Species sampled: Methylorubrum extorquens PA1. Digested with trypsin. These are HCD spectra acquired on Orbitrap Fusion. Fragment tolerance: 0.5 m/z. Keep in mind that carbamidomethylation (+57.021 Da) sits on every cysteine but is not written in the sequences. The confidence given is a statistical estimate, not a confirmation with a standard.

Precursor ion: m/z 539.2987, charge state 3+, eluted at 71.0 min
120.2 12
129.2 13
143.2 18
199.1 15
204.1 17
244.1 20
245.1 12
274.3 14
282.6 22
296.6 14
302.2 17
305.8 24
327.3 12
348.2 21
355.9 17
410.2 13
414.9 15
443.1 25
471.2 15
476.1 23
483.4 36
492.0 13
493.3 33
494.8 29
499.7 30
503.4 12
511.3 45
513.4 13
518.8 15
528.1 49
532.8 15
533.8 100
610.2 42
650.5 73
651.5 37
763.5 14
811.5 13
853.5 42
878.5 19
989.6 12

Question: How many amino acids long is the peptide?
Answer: The peptide is 15 residues long.

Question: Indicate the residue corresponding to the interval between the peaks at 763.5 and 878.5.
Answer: The two peaks differ by 115.0; this matches aspartate (D), residue mass 115.0.

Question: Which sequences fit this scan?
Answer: GRPVTVQDLFEAVGK
Confidence in the match: 0.99

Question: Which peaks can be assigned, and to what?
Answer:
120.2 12 Imm-F
129.2 13 y1-H2O
143.2 18 ?
199.1 15 ?
204.1 17 y2
244.1 20 ?
245.1 12 ?
274.3 14 ?
282.6 22 ?
296.6 14 ?
302.2 17 ?
305.8 24 b6^2
327.3 12 ?
348.2 21 ?
355.9 17 ?
410.2 13 b4
414.9 15 ?
443.1 25 ?
471.2 15 ?
476.1 23 ?
483.4 36 ?
492.0 13 ?
493.3 33 b5-H2O
494.8 29 y9-H2O^2
499.7 30 ?
503.4 12 ?
511.3 45 b5
513.4 13 ?
518.8 15 ?
528.1 49 ?
532.8 15 ?
533.8 100 ?
610.2 42 b6
650.5 73 y6
651.5 37 y6 iso1
763.5 14 y7
811.5 13 ?
853.5 42 b8
878.5 19 y8
989.6 12 y9-NH3

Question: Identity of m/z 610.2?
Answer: mz=610.2; ion=b6; description=the first 6 residues (GRPVTV), charge 1+

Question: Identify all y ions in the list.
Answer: y2, y6, y7 and y8.